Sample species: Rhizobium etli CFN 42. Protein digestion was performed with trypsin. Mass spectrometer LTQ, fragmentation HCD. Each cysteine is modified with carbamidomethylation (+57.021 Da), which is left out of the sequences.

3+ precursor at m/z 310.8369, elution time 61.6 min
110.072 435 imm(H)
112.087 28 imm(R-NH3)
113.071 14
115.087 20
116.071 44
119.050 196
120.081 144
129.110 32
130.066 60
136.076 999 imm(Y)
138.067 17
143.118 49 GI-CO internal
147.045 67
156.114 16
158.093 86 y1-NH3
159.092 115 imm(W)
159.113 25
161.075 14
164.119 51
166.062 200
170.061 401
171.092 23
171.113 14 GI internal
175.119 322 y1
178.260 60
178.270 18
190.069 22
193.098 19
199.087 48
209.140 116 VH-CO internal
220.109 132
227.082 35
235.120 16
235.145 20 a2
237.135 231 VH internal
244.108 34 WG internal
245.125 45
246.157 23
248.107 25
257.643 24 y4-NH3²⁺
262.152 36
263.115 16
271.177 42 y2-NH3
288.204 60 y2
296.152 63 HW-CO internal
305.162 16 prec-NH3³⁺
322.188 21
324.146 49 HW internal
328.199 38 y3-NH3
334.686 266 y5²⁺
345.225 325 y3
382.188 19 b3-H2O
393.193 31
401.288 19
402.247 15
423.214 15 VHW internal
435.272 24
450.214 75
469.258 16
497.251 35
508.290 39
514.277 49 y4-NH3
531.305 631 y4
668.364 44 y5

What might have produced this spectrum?
YVHWGIR
Match confidence: 0.99